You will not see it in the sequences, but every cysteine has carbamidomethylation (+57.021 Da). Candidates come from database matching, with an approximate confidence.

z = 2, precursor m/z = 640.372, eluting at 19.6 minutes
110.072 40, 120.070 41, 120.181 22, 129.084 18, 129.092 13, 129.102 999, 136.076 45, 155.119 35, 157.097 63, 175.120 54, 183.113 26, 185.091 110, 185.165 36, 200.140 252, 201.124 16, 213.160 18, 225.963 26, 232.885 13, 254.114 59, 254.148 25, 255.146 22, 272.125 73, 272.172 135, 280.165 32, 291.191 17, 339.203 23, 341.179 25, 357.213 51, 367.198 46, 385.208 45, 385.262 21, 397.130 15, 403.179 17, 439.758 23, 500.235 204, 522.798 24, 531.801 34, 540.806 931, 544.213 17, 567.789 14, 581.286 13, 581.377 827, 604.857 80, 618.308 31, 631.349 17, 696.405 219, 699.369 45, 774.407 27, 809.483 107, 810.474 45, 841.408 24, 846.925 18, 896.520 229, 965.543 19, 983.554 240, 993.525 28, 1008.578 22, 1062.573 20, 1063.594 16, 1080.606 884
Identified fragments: [(175.120, "y1+"), (272.172, "y2+"), (385.262, "y3+"), (581.377, "y5+"), (696.405, "y6+"), (809.483, "y7+"), (896.520, "y8+"), (983.554, "y9+"), (1080.606, "y10+"), (540.806, "y10++"), (604.857, "y11++"), (200.140, "b2+"), (699.369, "b7+"), (1008.578, "b10+"), (255.146, "y2-NH3+"), (439.758, "y8-H2O++"), (965.543, "y9-H2O+"), (1063.594, "y10-NH3+"), (531.801, "y10-H2O++"), (183.113, "b2-NH3+"), (280.165, "b3-NH3+"), (367.198, "b4-NH3+"), (341.179, "b7-H2O++"), (157.097, "internal PS-CO"), (185.091, "internal PS"), (185.165, "internal VI-CO"), (201.124, "internal SI"), (213.160, "internal VI"), (254.114, "internal PSS-H2O"), (272.125, "internal PSS"), (385.208, "internal PSSI"), (500.235, "internal PSSID")]
Putative peptide: AKPSSIDPVIPR (confidence 99%)
PTMs: none; Chemical formula: C57H98N16O17; Share of listed intensity explained: 75%; Neutral mass: 1278.729 Da

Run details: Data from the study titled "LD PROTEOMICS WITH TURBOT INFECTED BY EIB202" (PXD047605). Sample from Scophthalmus maximus. Recorded for this sample: material: liver lipid droplets; time: 48 hours post-injection; treatment: PBS injection (control). Cleaved with trypsin. Fragment spectra were generated by HCD and measured on Q Exactive HF.